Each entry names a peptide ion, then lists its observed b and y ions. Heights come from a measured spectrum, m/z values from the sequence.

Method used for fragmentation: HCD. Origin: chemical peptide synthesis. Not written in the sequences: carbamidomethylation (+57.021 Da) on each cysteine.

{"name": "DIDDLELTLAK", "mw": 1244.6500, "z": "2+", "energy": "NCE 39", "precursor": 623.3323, "peak_list": [[147.113, 97, "y1"], [218.150, 71, "y2"], [229.118, 100, "b2"], [331.234, 65, "y3"], [344.145, 69, "b3"], [432.282, 70, "y4"], [459.172, 18, "b4"], [545.366, 52, "y5"], [674.408, 51, "y6"], [787.492, 31, "y7"], [902.519, 27, "y8"], [1017.546, 70, "y9"]]}

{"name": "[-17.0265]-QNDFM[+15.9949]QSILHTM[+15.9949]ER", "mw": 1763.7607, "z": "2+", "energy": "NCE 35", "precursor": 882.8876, "peak_list": [[175.119, 36, "y1"], [226.082, 21, "b2"], [304.162, 19, "y2"], [341.109, 96, "b3"], [451.197, 20, "y3"], [488.178, 100, "b4"], [501.755, 3, "y8++"], [552.245, 47, "y4"], [565.785, 5, "y9++"], [635.213, 58, "b5"], [639.302, 6, "y10++"], [689.304, 74, "y5"], [712.837, 5, "y11++"], [763.272, 8, "b6"], [802.388, 59, "y6"], [850.304, 15, "b7"], [915.472, 23, "y7"], [1002.504, 33, "y8"], [1130.562, 19, "y9"]]}

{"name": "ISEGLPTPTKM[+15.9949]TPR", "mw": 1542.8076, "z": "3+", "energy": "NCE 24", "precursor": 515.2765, "peak_list": [[201.123, 16, "b2"], [387.187, 4, "b4"], [423.729, 5, "y7++"], [500.271, 2, "b5"], [522.779, 28, "y9++"], [579.321, 4, "y10++"], [607.832, 28, "y11++"], [672.353, 65, "y12++"], [715.869, 100, "y13++"], [846.450, 3, "y7"], [1044.551, 3, "y9"]]}

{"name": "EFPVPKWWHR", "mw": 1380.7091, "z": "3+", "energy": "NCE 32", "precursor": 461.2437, "peak_list": [[175.119, 15, "y1"], [277.118, 3, "b2"], [312.178, 8, "y2"], [342.672, 1, "y4++"], [406.719, 12, "y5++"], [455.246, 100, "y6++"], [498.257, 15, "y3"], [504.780, 8, "y7++"], [553.306, 7, "y8++"], [684.336, 45, "y4"], [812.431, 10, "y5"], [909.484, 38, "y6"]]}

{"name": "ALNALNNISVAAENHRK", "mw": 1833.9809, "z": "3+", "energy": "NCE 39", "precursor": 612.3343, "peak_list": [[147.113, 15, "y1"], [185.128, 41, "b2"], [299.171, 49, "b3"], [303.214, 9, "y2"], [342.183, 24, "y5++"], [370.208, 10, "b4"], [377.701, 3, "y6++"], [413.220, 13, "y7++"], [440.273, 10, "y3"], [462.754, 4, "y8++"], [506.270, 10, "y9++"], [554.316, 20, "y4"], [562.812, 5, "y10++"], [619.834, 4, "y11++"], [676.855, 7, "y12++"], [683.358, 13, "y5"], [711.378, 3, "b7"], [733.397, 5, "y13++"], [754.395, 29, "y6"], [768.916, 3, "y14++"], [825.433, 62, "y7"], [924.501, 24, "y8"], [1011.533, 100, "y9"], [1124.617, 14, "y10"], [1238.660, 11, "y11"], [1352.703, 10, "y12"]]}

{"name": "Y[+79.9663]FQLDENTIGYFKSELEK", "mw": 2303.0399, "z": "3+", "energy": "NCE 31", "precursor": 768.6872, "peak_list": [[147.113, 39, "y1"], [389.239, 12, "y3"], [391.105, 66, "b2"], [519.164, 34, "b3"], [550.785, 13, "y9++"], [605.314, 13, "y5"], [714.872, 13, "y12++"], [733.409, 12, "y6"], [779.393, 42, "y13++"], [836.907, 97, "y14++"], [880.477, 40, "y7"], [893.449, 100, "y15++"], [957.478, 40, "y16++"], [1043.541, 13, "y8"], [1100.562, 98, "y9"], [1213.646, 17, "y10"]]}

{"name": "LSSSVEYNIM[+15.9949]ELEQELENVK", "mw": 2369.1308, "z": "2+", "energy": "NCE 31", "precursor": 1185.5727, "peak_list": [[147.113, 42, "y1"], [201.123, 34, "b2"], [246.181, 32, "y2"], [360.224, 60, "y3"], [474.256, 40, "b5"], [489.267, 89, "y4"], [602.351, 66, "y5"], [603.298, 21, "b6"], [731.393, 42, "y6"], [859.452, 74, "y7"], [880.405, 20, "b8"], [988.495, 77, "y8"], [993.489, 32, "b9"], [1101.579, 66, "y9"], [1230.621, 56, "y10"], [1377.657, 100, "y11"], [1490.741, 29, "y12"], [1604.784, 58, "y13"], [1767.847, 31, "y14"], [1768.795, 32, "b15"], [1896.890, 35, "y15"]]}

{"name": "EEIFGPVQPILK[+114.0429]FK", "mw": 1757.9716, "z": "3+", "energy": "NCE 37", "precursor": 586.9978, "peak_list": [[147.113, 6, "y1"], [259.092, 28, "b2"], [294.181, 14, "y2"], [372.177, 9, "b3"], [430.274, 10, "y6++"], [536.319, 38, "y3"], [576.266, 26, "b5"], [592.364, 4, "y9++"], [649.403, 50, "y4"], [673.319, 6, "b6"], [762.487, 16, "y5"], [772.388, 3, "b7"], [859.540, 100, "y6"], [987.599, 3, "y7"], [1086.667, 2, "y8"]]}

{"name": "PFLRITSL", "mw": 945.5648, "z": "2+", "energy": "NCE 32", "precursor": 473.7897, "peak_list": [[132.102, 22, "y1"], [219.134, 13, "y2"], [245.128, 14, "b2"], [257.660, 6, "b4++"], [314.202, 3, "b5++"], [364.726, 8, "b6++"], [408.242, 2, "b7++"], [514.314, 8, "b4"], [589.367, 16, "y5"], [627.398, 5, "b5"], [702.451, 68, "y6"], [728.445, 8, "b6"], [815.477, 8, "b7"], [849.519, 100, "y7"]]}

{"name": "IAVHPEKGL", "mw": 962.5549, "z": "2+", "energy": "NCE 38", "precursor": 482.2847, "peak_list": [[132.102, 18, "y1"], [185.128, 56, "b2"], [189.123, 14, "y2"], [272.160, 2, "y5++"], [284.197, 3, "b3"], [317.218, 61, "y3"], [340.690, 34, "y6++"], [390.224, 3, "y7++"], [416.737, 1, "b8++"], [421.256, 15, "b4"], [425.743, 10, "y8++"], [446.261, 13, "y4"], [543.314, 100, "y5"], [647.351, 2, "b6"], [680.373, 14, "y6"], [775.446, 2, "b7"], [779.441, 3, "y7"], [832.468, 3, "b8"], [850.478, 13, "y8"]]}

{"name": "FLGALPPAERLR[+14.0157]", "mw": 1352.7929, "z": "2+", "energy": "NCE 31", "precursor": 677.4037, "peak_list": [[189.135, 42, "y1"], [261.160, 14, "b2"], [302.219, 4, "y2"], [318.181, 30, "b3"], [389.218, 39, "b4"], [426.756, 100, "y7++"], [458.320, 5, "y3"], [483.298, 5, "y8++"], [502.302, 5, "b5"], [547.327, 18, "y10++"], [603.870, 12, "y11++"], [755.452, 13, "y6"], [852.505, 85, "y7"], [965.589, 4, "y8"], [1052.589, 3, "b10"], [1093.648, 10, "y10"], [1165.673, 4, "b11"]]}

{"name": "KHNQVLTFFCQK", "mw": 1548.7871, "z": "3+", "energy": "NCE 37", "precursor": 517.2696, "peak_list": [[147.113, 15, "y1"], [190.606, 4, "b3++"], [254.635, 14, "b4++"], [266.161, 22, "b2"], [275.171, 33, "y2"], [304.169, 18, "b5++"], [360.711, 2, "b6++"], [365.173, 3, "y5++"], [411.235, 3, "b7++"], [435.202, 99, "y3"], [508.263, 26, "b4"], [582.270, 100, "y4"], [607.331, 42, "b5"], [638.319, 2, "b10++"], [711.353, 1, "y11++"], [720.415, 7, "b6"], [729.339, 58, "y5"], [821.463, 4, "b7"], [830.387, 67, "y6"], [943.471, 15, "y7"]]}

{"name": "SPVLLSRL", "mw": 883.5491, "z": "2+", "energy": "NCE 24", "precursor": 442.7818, "peak_list": [[132.102, 22, "y1"], [185.092, 34, "b2"], [284.160, 48, "b3"], [288.203, 3, "y2"], [350.739, 7, "y6++"], [375.235, 32, "y3"], [377.235, 12, "b7++"], [397.245, 29, "b4"], [399.266, 60, "y7++"], [488.319, 89, "y4"], [510.329, 9, "b5"], [601.403, 100, "y5"], [700.472, 56, "y6"], [797.524, 2, "y7"]]}

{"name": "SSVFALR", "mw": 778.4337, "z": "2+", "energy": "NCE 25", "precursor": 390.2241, "peak_list": [[175.071, 17, "b2"], [175.119, 7, "y1"], [253.658, 3, "y4++"], [274.140, 4, "b3"], [288.203, 5, "y2"], [303.192, 5, "y5++"], [359.240, 29, "y3"], [506.309, 100, "y4"], [605.377, 42, "y5"], [692.409, 6, "y6"]]}